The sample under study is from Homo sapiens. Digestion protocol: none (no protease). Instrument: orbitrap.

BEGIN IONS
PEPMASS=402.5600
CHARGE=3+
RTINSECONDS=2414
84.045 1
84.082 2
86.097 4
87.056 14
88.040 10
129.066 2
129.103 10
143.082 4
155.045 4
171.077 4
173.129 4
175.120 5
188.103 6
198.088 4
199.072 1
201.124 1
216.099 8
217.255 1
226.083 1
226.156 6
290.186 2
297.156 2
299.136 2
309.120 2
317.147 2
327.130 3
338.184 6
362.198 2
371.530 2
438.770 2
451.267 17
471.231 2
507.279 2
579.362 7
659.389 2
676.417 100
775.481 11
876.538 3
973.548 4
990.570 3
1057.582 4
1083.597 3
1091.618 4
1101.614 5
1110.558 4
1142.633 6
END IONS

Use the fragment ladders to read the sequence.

The precursor, m/z 402.5600 with charge state 3+, has neutral mass 1204.658 Da.

Take water plus a proton (19.018) as the start and read the y series from the C-terminus:
y1 175.120: +156.102 = R
y2 338.184: +163.064 = Y
y3 451.267: +113.083 = L/I
y4 579.362: +128.095 = K
y5 676.417: +97.055 = P
y6 775.481: +99.064 = V
y7 876.538: +101.057 = T
y8 990.570: +114.032 = N
y9 1091.618: +101.048 = T
Last y -> MH+ (whole peptide): 114.05 = N

The match is the peptide NTNTVPKLYR. Its calculated mass is 1204.656 Da. The mass differences alone cannot distinguish L from I.

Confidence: 99%
Peak identities: 84.082 = Imm-K-NH3, 86.097 = Imm-L/I, 87.056 = a1, 173.129 = int TV-CO, 175.120 = y1, 188.103 = a2, 198.088 = b2-H2O, 199.072 = b2-NH3, 201.124 = int TV, 216.099 = b2, 226.156 = int PK, 290.186 = y4++, 299.136 = int TNT-H2O, 317.147 = int TNT, 338.184 = y2, 438.770 = y7++, 451.267 = y3, 507.279 = b9-H2O++, 579.362 = y4, 659.389 = y5-NH3, 676.417 = y5, 775.481 = y6, 876.538 = y7, 973.548 = y8-NH3, 990.570 = y8, 1091.618 = y9